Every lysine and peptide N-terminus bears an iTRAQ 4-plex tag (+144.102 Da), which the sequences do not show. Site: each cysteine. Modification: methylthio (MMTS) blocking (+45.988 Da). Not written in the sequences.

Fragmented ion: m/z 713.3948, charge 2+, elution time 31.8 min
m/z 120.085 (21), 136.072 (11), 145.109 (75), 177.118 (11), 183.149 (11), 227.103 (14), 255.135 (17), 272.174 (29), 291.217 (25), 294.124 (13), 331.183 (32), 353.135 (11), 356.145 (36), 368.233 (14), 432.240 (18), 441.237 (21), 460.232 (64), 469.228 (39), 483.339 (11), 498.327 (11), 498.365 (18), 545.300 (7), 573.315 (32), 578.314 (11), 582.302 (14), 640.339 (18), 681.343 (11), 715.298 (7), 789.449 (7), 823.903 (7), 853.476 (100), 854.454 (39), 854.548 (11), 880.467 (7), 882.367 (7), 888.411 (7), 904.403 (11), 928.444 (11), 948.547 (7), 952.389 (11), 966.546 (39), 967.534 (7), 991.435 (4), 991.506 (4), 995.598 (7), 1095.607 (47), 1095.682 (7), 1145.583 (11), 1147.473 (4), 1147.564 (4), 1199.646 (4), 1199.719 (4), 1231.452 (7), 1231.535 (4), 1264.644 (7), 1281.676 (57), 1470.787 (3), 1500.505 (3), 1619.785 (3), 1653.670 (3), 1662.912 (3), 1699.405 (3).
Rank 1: WEIPEEIIPR
How sure: 0.99
Modified residues: only the fixed ones | Elemental formula: C64[13C]3H104N15[15N]O18 | Matched intensity: 54% | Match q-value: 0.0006
Peaks accounted for: 145.109 intact tag; 272.174 y2; 331.183 b1; 356.145 internal PEE; 368.233 y3-NH3; 432.240 a2; 460.232 b2; 469.228 internal EIPE; 498.327 y4; 545.300 a3; 573.315 b3; 853.476 y7; 928.444 b6; 948.547 y8-H2O; 966.546 y8; 967.534 y8 13C; 1095.607 y9

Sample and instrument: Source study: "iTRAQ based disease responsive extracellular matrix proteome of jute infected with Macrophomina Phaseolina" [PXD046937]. Source organism: Corchorus olitorius. The proteins had been digested by trypsin. What were the spectra measured on? TripleTOF 6600.